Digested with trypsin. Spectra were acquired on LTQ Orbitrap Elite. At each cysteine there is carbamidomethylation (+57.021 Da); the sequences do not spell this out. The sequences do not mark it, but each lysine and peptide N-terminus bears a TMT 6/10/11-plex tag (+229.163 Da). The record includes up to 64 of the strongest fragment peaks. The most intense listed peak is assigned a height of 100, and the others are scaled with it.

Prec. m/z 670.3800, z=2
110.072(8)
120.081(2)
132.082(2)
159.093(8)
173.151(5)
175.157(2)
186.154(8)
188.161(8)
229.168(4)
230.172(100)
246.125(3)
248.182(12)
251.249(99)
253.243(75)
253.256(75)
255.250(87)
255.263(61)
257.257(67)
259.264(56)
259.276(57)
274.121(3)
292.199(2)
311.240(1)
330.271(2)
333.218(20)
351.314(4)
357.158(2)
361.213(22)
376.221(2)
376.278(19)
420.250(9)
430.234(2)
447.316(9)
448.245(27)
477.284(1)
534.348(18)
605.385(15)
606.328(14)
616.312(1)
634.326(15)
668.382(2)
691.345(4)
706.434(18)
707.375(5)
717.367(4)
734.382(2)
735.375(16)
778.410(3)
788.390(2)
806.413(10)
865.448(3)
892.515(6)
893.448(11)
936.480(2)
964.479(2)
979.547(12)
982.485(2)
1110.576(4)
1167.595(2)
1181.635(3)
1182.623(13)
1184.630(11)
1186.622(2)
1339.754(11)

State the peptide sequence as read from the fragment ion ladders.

For precursor m/z 670.3800 and charge 2+: neutral mass 1338.745 Da.

y-ion ladder, read starting at the C-terminus, from H2O plus a proton (19.018):
y1 376.278: +357.260 = K(+229.16)
y2 447.316: +71.038 = A
y3 534.348: +87.032 = S
y4 605.385: +71.037 = A
y5 706.434: +101.049 = T
y6 892.515: +186.081 = W
y7 979.547: +87.032 = S
Final y -> MH+: 360.21 = M with the terminal +229.16

Start at 1.007 (a proton) and follow the b series from the N-terminus:
b1 361.213: +360.206 = M with the terminal +229.16
b2 448.245: +87.032 = S
b3 634.326: +186.081 = W
b4 735.375: +101.049 = T
b5 806.413: +71.038 = A
b6 893.448: +87.035 = S
b7 964.479: +71.031 = A
From the end of the b ladder to the whole peptide (MH+, less water): 357.26 = K(+229.16)

The matching peptide is MSWTASAK; 1338.737 Da is its calculated mass.

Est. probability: 0.99
Annotation: {"159.093": "Imm-W", "230.172": "cleaved tag", "333.218": "a(1)", "361.213": "b(1)", "376.278": "y(1)", "420.250": "a(2)", "430.234": "b(2)-H2O", "447.316": "y(2)", "448.245": "b(2)", "534.348": "y(3)", "605.385": "y(4)", "606.328": "a(3)", "616.312": "b(3)-H2O", "634.326": "b(3)", "706.434": "y(5)", "707.375": "a(4)", "717.367": "b(4)-H2O", "735.375": "b(4)", "806.413": "b(5)", "865.448": "a(6)", "892.515": "y(6)", "893.448": "b(6)", "964.479": "b(7)", "979.547": "y(7)", "1339.754": "precursor"}